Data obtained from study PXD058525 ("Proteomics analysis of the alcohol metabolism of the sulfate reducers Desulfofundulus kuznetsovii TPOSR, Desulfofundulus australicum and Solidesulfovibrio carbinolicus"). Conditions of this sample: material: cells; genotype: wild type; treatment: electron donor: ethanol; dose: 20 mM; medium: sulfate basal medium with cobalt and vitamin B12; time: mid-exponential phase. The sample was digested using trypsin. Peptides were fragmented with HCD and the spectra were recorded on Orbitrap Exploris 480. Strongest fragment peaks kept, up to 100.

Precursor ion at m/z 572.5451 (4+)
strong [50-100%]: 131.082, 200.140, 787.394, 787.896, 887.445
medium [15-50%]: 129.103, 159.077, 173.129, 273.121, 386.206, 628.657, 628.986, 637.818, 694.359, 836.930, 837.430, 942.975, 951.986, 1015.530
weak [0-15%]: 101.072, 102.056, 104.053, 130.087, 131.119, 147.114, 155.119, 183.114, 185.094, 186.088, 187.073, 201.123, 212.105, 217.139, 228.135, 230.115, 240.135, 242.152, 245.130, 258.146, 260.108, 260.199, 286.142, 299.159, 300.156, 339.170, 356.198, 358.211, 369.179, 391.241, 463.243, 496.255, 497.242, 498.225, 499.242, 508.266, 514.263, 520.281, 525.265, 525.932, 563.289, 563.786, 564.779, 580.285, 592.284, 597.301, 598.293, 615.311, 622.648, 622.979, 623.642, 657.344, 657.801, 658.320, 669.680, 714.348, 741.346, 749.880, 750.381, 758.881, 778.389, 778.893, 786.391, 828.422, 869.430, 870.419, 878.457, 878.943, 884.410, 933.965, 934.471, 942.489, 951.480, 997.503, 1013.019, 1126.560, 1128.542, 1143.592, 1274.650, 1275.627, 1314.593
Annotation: y1 at 147.114; y2 at 260.199; y3 at 391.241; y4 at 520.281; y5 at 657.344; y6 at 786.391; y7 at 887.445; y8 at 1015.530; y8++ at 508.266; y9 at 1143.592; y10++ at 637.818; y11++ at 694.359; y11+++ at 463.243; y12++ at 758.881; y13++ at 787.394; y13+++ at 525.265; y14++ at 836.930; y16++ at 951.480; b2 at 159.077; b3 at 273.121; b4 at 386.206; b5 at 514.263; b6 at 615.311; b19+++ at 714.348; y1-H2O at 129.103; y1-NH3 at 130.087; y7-H2O at 869.430; y7-NH3 at 870.419; y9-H2O++ at 563.289; y9-NH3++ at 563.786; y12-H2O++ at 749.880; y12-NH3++ at 750.381; y13-H2O++ at 778.389; y14-NH3++ at 828.422; y15-H2O++ at 878.457; y15-NH3++ at 878.943; y16-H2O++ at 942.489; y16-NH3++ at 942.975; b4-NH3 at 369.179; b5-H2O at 496.255; b5-NH3 at 497.242; b6-H2O at 597.301; b6-NH3 at 598.293; b11-H2O at 1126.560; a2 at 131.082; a3 at 245.130; a4 at 358.211; internal-TV-CO at 173.129; internal-TV-H2O at 183.114; internal-AN at 186.088; internal-GE at 187.073; internal-NI-CO at 200.140; internal-TV at 201.123; internal-QT-H2O at 212.105; internal-NI at 228.135; internal-QT at 230.115; internal-TVG-H2O at 240.135; internal-IQ at 242.152; internal-TVG at 258.146; internal-MQ at 260.108; internal-VGE at 286.142; internal-GEL at 300.156; Q immonium at 101.072; E immonium at 102.056; M immonium at 104.053; y13-H2O++ 13C at 778.893; y13++ 13C at 787.896; y14++ 13C at 837.430; y16++ 13C at 951.986
Peptide: SANIQTVGELMQKTEHEMLK (confident)
Mods: none
Chemical formula: C96H163N27O33S2
Theoretical neutral mass: 2286.1348 Da
Bonds covered: 18 of 19
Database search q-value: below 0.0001
Observed mass: 2286.151 Da